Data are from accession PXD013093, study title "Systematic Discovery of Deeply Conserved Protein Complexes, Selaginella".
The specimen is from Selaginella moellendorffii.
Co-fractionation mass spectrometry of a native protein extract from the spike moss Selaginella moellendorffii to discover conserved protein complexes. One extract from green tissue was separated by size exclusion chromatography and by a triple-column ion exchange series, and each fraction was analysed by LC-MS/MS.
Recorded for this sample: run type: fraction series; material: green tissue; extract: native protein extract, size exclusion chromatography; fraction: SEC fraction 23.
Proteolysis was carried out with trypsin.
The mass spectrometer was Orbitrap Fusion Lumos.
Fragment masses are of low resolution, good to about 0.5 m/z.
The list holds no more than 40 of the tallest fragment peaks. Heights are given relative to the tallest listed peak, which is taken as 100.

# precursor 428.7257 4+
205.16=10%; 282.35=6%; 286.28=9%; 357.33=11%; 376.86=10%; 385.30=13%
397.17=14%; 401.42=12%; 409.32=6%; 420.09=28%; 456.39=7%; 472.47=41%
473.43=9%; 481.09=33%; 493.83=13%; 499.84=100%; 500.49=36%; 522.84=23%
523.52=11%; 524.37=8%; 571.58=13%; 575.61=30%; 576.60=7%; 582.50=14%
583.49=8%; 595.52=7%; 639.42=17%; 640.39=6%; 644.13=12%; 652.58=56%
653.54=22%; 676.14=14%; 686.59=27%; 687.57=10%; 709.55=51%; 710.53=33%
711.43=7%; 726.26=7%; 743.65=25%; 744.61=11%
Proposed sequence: SKPLHFLHIDDFDK (99%)
Modifications: none | Monoisotopic mass: 1710.8730 Da | Precursor error: +0.4 ppm | Bonds covered: 8 of 13 | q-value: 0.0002 | Protein: ornithine carbamoyltransferase (SELMODRAFT_184194, D8SZY7) | Protein positions: 58-71 | Precursor neutral mass: 1710.874 Da | Order not fixed by the main ion series: S1-K2, P3-H5, F6-H8
Fragment matches: 639.42 = y(5); 376.86 = y(6)++ +I; 575.61 = y(9)++ +FLH; 499.84 = y(12)+++ +PLH; 282.35 = b(5)++; 481.09 = b(8)++ +FLH; 397.17 = b(10)+++ +ID; 652.58 = b(11)++ +D; 726.26 = b(12)++ +F; 522.84 = b(13)+++ +D; 640.39 = y(5) isotope